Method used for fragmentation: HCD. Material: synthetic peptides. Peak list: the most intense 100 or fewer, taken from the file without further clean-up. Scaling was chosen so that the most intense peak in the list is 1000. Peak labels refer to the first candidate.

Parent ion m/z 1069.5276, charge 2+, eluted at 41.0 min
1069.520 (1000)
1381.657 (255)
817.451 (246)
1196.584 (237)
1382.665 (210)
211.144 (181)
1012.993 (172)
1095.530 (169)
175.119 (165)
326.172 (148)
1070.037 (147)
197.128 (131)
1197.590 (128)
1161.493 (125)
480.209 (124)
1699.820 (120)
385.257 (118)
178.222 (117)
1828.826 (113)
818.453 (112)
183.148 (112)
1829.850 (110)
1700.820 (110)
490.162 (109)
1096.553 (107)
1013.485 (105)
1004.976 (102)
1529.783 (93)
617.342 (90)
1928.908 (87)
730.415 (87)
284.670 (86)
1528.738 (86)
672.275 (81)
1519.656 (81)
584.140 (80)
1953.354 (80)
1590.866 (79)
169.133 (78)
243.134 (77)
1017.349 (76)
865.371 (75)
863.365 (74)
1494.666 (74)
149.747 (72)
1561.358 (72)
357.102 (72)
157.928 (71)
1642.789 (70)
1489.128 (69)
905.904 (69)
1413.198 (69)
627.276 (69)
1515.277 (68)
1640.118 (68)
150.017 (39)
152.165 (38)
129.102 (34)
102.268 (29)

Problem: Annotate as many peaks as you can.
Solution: 169.13 int. PV-CO, 175.12 y1+, 183.15 a2+, 197.13 int. PV, 211.14 b2+, 326.17 int. PVE, 617.34 y5+, 730.42 y6+, 817.45 y7+, 818.45 y7+ 13C, 905.90 y16-H2O++, 1012.99 y18++, 1095.53 y9+, 1196.58 y10+, 1197.59 y10+ 13C, 1381.66 y12+, 1382.67 y12+ 13C, 1528.74 y13+, 1642.79 y14+, 1699.82 y15+, 1700.82 y15+ 13C, 1828.83 y16+

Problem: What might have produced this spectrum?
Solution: IPVEGNFGQTYDSLNQSIR
Conf.: almost certain, 99%
Also possible: n/a